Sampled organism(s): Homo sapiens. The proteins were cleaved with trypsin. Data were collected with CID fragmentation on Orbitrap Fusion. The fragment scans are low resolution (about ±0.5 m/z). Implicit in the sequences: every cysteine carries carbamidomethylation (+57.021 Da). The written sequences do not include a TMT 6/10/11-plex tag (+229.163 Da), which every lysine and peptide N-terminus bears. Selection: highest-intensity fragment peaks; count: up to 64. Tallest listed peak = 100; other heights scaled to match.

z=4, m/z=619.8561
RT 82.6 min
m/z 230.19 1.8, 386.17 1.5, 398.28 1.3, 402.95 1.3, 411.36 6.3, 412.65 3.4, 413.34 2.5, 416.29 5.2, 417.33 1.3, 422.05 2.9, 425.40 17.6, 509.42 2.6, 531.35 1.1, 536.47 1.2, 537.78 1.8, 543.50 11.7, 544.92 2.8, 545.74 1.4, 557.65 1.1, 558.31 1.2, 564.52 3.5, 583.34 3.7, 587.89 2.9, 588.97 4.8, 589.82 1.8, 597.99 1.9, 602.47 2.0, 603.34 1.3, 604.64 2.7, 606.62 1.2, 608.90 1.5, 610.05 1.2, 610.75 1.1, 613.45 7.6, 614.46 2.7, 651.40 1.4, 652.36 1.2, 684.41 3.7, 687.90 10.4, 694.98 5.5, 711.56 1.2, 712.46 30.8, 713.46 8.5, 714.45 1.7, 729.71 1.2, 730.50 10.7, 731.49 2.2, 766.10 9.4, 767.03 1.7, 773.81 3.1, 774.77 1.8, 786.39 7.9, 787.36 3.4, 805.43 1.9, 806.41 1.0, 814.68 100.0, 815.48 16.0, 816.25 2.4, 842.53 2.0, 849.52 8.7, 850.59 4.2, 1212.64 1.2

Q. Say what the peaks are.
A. 416.29 y3 +QIR, 786.39 y7, 694.98 y11^2, 730.50 y12^2 +A, 766.10 y13^2 +A, 814.68 y14^2 +P, 543.50 y14^3, 613.45 b4, 712.46 b5 +V, 849.52 b6 +H, 425.40 b6^2, 509.42 b8^2 +PA, 544.92 b9^2 +A, 687.90 b17^3, 684.41 a5, 417.33 y3 M+1, 614.46 b4 M+1, 713.46 b5 M+1, 787.36 y7 M+1, 850.59 b6 M+1

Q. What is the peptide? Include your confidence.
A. GVLNVHPAASASKPSADQIR
How sure: 99%

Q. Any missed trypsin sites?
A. None.